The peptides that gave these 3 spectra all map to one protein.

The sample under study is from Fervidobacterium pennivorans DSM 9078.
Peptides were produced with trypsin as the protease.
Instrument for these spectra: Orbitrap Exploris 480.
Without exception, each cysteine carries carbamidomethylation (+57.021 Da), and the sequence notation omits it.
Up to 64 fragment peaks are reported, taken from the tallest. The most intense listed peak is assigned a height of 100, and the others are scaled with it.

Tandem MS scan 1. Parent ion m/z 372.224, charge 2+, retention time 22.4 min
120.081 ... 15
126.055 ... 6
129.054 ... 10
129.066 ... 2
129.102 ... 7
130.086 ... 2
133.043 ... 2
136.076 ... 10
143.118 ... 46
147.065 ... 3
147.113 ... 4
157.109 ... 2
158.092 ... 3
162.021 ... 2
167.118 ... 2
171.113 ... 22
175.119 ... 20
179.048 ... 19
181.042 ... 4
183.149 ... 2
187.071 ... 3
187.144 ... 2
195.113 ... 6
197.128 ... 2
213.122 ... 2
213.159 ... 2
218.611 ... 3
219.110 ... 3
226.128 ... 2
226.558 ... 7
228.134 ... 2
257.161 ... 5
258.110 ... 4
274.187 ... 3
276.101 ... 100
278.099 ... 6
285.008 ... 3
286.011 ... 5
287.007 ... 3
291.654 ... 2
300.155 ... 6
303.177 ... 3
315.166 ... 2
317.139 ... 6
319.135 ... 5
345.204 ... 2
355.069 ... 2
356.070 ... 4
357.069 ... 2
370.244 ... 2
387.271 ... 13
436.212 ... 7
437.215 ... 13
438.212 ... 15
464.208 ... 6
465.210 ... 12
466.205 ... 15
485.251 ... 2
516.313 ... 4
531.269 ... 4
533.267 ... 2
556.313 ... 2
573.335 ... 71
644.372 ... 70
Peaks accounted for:
129.066	int. AG
143.118	a2
157.109	y1-H2O
158.092	y1-NH3
171.113	b2
175.119	y1
187.071	int. GE
213.159	int. LV
228.134	b3
257.161	y2-NH3
258.110	int. AGE
274.187	y2
300.155	int. GEL
370.244	y3-NH3
387.271	y3
516.313	y4
556.313	y5-NH3
573.335	y5
644.372	y6
Candidates:
  VAGELVR [99%]

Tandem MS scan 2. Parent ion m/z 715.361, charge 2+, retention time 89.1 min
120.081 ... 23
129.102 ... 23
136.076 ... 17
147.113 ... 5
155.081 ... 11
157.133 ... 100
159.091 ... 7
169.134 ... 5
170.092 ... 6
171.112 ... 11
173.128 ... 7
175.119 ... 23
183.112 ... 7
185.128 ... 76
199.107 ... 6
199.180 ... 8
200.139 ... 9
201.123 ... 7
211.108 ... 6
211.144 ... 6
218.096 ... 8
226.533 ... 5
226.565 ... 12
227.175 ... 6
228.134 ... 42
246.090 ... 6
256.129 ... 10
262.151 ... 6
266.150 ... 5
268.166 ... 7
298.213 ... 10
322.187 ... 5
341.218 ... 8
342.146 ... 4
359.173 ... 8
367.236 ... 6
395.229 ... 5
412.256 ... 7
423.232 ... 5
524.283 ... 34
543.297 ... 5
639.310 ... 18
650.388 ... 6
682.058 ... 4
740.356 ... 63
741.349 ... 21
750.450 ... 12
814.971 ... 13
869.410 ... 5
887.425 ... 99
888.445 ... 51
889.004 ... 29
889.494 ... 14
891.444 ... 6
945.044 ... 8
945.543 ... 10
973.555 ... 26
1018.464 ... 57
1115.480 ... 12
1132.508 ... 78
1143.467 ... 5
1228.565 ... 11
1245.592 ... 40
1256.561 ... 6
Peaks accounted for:
120.081	immonium F
157.133	a2
175.119	y1
185.128	b2
199.180	int. IL-CO
200.139	int. LN-CO
218.096	int. NM-CO
227.175	int. IL
228.134	int. LN
246.090	int. NM
298.213	b3
322.187	y2
341.218	int. ILN
359.173	int. LNM
395.229	b4-NH3
412.256	b4
423.232	y3
524.283	y4
543.297	b5
639.310	y5
740.356	y6
869.410	y7-H2O
887.425	y7
1018.464	y8
1115.480	y9-NH3
1132.508	y9
1228.565	y10-NH3
1245.592	y10
Candidates:
  AILNMFTDTTFR [99%]

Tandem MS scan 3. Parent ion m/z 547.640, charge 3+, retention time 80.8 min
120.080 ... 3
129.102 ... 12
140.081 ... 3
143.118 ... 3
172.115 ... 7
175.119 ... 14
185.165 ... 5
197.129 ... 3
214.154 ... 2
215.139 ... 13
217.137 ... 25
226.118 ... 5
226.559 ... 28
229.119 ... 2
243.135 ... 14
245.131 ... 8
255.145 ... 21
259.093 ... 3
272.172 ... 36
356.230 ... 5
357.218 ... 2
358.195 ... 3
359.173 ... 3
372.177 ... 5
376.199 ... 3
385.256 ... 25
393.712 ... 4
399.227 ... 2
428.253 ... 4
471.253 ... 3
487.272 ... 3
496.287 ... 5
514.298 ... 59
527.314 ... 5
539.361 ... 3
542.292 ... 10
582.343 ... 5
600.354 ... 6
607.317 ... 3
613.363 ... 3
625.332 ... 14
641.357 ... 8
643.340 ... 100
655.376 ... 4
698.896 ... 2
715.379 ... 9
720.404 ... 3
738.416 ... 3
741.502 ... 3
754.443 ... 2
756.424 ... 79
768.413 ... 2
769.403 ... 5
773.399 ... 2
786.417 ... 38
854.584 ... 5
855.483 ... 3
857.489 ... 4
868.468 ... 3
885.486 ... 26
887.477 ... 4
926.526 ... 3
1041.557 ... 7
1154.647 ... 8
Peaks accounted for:
175.119	y1
215.139	int. LE-CO
217.137	a2
229.119	int. LD
243.135	int. LE
245.131	b2
255.145	y2-NH3
259.093	int. EE
272.172	y2
356.230	int. LNK
358.195	b6^2+
359.173	b3
372.177	int. LEE
385.256	y3
393.712	b7^2+
428.253	y7^2+
471.253	int. NKLD
487.272	b4
496.287	y4-H2O
514.298	y4
582.343	b5-H2O
600.354	b5
625.332	y5-H2O
643.340	y5
698.896	y12^2+
715.379	b6
738.416	y6-H2O
756.424	y6
768.413	b7-H2O
786.417	b7
857.489	a8
885.486	b8
926.526	y8
1041.557	y9
1154.647	y10
Candidates:
  MLNKLDAVLEEIPR [99%]

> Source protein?
Pyruvate/oxaloacetate carboxyltransferase (Ferpe_2028, H9UEY2).

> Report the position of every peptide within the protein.
AILNMFTDTTFR (2-13), VAGELVR (185-191), MLNKLDAVLEEIPR (314-327).

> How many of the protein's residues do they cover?
33 of 463 residues (7%).